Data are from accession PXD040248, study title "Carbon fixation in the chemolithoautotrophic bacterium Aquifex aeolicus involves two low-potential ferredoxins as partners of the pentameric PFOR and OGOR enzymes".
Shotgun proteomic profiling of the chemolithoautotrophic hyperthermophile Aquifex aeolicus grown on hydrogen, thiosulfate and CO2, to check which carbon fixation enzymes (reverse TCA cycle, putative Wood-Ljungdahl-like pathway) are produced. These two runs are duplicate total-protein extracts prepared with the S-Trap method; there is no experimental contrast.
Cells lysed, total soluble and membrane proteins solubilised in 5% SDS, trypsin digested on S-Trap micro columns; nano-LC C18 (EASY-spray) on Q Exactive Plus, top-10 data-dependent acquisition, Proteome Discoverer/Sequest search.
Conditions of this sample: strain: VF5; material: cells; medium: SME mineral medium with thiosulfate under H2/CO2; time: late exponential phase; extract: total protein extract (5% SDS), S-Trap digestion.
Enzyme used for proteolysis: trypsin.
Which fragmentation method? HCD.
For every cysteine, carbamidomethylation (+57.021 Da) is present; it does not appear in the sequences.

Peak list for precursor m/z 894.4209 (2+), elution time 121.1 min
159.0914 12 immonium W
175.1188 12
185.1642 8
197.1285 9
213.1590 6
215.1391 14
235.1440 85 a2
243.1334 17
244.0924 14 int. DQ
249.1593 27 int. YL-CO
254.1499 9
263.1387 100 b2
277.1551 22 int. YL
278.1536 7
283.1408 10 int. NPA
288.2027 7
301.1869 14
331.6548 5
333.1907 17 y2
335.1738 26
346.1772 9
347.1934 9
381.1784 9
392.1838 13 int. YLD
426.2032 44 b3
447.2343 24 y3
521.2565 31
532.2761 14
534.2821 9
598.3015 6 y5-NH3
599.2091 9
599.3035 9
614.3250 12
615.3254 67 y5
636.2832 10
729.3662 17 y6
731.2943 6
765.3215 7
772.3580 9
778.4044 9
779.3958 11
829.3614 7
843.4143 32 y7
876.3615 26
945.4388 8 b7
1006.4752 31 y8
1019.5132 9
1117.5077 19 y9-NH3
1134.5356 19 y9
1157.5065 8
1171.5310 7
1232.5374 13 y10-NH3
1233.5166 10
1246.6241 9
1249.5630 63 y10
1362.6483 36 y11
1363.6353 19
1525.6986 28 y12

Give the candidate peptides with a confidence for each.
YVYLDQYNNPANWK
Confidence: confident
Alternatives: none found

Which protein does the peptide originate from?
Cysteine synthase (cysM, O67507), residues 161 to 174.

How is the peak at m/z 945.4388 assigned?
The signal at m/z 945.4388 is annotated b7: the first 7 residues (YVYLDQY), charge 1+.